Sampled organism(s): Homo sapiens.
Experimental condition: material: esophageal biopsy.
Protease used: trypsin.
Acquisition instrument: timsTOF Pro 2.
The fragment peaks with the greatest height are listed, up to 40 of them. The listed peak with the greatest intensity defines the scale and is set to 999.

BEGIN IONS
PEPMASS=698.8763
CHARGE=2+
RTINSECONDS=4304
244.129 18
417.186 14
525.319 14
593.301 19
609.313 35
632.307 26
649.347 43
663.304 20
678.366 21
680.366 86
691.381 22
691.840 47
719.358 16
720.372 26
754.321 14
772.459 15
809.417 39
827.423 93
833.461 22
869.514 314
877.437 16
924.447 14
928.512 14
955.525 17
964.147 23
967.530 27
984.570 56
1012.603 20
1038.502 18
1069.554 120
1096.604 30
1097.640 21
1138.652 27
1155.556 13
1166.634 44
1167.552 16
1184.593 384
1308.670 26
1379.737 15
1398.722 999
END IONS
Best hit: VLNDKFASFIDK
Confidence: almost certain, 99%
Modifications: none | Bonds covered: 6 of 11 | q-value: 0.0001 | Protein match: Keratin, type II cytoskeletal 74 (KRT74, Q7RTS7) | Residues: 146-157 | Stretches of unproven order: N3-D4, S8-K12
Annotation: 244.13 -> y2-18; 609.31 -> y5; 649.35 -> y11(2+); 680.37 -> y6; 809.42 -> y7-18; 827.42 -> y7; 955.53 -> y8; 1167.55 -> y10-17; 1184.59 -> y10